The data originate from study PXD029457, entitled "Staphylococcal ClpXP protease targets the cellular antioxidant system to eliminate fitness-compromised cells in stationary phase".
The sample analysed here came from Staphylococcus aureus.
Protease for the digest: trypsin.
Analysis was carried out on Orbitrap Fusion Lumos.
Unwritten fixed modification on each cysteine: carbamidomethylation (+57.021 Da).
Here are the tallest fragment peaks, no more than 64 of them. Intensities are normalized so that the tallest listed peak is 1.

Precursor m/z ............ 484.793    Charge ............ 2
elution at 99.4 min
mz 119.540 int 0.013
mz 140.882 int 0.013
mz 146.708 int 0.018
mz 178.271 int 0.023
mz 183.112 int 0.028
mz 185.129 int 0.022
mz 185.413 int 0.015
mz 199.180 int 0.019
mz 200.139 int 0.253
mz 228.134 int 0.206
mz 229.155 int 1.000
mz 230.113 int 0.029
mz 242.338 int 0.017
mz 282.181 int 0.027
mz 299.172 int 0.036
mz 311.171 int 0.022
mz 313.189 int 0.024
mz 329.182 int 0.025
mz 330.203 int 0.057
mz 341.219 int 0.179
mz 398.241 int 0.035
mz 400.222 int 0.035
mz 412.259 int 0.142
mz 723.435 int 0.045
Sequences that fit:
* NLIAVGATPL [99%]
Elemental formula: C44H77N11O13 | Calculated mass: 967.5702 Da | Explained intensity: 87% | Cleavages seen: 5 of 9 | Organism: Staphylococcus aureus | Neutral mass: 967.571 Da | Order not shown by the fragments: N1-L2, V5-A7, P9-L10
Ions assigned: 185.129 is int IA, 200.139 is a(2), 228.134 is b(2), 229.155 is y(2), 230.113 is int GAT, 299.172 is int AVGA, 329.182 is int VGAT, 330.203 is y(3), 341.219 is b(3), 412.259 is b(4), 723.435 is y(8)-H2O